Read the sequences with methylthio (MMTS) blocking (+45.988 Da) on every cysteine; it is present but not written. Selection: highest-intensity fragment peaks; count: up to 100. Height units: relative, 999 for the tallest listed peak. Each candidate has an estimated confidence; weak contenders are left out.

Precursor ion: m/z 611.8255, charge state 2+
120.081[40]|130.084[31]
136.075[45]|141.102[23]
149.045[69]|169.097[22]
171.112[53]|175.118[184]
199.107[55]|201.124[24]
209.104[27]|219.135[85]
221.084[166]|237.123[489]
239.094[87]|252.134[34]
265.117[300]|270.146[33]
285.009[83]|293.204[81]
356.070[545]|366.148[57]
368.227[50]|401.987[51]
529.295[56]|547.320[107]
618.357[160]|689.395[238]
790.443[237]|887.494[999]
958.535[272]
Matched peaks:
ion	m/z
y1 +R	175.118
y5	547.320
y6 +A	618.357
y7 +A	689.395
y8 +T	790.443
y9 +P	887.494
y10 +A	958.535
b2 +TY	265.117
a2	237.123
AP-CO internal	141.102
AP internal	169.097
PT-CO internal	171.112
PT internal	199.107
SL internal	201.124
APT-H2O internal	252.134
APT internal	270.146
immonium Y	136.075
Top candidate: TYAPTAASLTAR
Certainty: 99%
Modified residues: none
Molecular formula: C53H87N15O18
Calculated mass: 1221.6354 Da
Explained intensity: 70%

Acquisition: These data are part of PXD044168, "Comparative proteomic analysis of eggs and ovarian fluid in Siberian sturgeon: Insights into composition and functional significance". The material is from Acipenser baerii. Protease used: trypsin. Data acquired on Orbitrap Exploris 480.